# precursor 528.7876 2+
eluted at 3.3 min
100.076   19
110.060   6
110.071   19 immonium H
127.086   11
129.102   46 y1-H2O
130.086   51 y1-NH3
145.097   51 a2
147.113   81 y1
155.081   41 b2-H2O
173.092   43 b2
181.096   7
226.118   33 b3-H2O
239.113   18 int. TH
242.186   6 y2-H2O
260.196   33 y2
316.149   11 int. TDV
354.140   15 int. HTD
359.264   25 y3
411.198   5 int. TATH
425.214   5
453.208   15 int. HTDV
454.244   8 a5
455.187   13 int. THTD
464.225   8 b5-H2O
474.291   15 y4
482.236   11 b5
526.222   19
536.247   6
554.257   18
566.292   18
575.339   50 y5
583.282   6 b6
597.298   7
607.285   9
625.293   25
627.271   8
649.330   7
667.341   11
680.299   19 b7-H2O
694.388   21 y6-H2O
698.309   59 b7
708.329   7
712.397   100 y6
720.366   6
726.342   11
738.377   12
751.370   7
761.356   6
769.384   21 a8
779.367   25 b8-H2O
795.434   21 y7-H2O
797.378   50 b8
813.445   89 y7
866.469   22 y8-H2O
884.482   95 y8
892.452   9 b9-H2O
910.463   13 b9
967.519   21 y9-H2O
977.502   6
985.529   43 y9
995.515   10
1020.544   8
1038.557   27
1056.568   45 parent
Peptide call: ATATHTDVLK - confident, 99%
Intensity explained: 82%
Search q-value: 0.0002
Observed mass: 1055.561 Da
Order taken from the database: none

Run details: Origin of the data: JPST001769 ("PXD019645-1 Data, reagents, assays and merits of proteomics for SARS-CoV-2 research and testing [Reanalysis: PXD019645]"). Cleaved with trypsin. MS/MS acquired on Orbitrap Fusion Lumos.